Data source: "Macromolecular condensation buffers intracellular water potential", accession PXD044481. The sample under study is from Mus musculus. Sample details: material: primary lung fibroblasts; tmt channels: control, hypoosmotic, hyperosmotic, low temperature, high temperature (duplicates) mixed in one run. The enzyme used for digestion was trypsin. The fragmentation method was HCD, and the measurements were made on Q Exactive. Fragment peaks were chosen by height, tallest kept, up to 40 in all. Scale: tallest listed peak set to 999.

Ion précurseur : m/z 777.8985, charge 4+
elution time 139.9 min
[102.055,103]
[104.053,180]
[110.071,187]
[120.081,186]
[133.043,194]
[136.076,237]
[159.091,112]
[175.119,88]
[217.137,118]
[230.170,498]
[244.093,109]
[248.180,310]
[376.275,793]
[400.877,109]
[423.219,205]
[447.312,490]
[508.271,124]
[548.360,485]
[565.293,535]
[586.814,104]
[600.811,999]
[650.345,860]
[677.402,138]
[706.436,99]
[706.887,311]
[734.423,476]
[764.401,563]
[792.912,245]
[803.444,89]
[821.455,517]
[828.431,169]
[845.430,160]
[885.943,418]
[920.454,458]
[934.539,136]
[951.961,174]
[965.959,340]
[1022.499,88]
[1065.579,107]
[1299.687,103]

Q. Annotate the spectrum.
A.
| m/z | ion |
|---|---|
| 376.275 | y1 +K[TMT6plex] |
| 447.312 | y2 +A |
| 548.360 | y3 +T |
| 677.402 | y4 +E |
| 734.423 | y5 +G |
| 821.455 | y6 +S |
| 934.539 | y7 +L |
| 1065.579 | y8 +M |
| 845.430 | b6 |
| 423.219 | b6^2 |
| 508.271 | b8^2 +VA |
| 565.293 | b9^2 +N |
| 600.811 | b10^2 +A |
| 1299.687 | b11 +V |
| 650.345 | b11^2 |
| 706.887 | b12^2 +L |
| 764.401 | b13^2 +D |
| 792.912 | b14^2 +G |
| 828.431 | b15^2 +A |
| 885.943 | b16^2 +D |
| 965.959 | b17^2 +C[Carbamidomethyl] |
| 1022.499 | b18^2 +I |
| 803.444 | y6-18 |
| 244.093 | internal DGA |
| 102.055 | imm. E |
| 104.053 | imm. M |
| 133.043 | imm. C(cam) |
| 230.170 | tag ion |

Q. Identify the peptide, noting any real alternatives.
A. [TMT6plex]-RAEGSDVANAVLDGADC[Carbamidomethyl]IMLSGETAK[TMT6plex] (0.99)

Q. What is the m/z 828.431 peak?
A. Ion: b15^2. m/z: 828.431. Corresponds to the first 15 residues (RAEGSDVANAVLDGA), charge 2+.

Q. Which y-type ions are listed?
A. y1, y2, y3, y4, y5, y6, y7 and y8.

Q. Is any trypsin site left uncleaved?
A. Missed cleavages: 1; C-terminal to R1.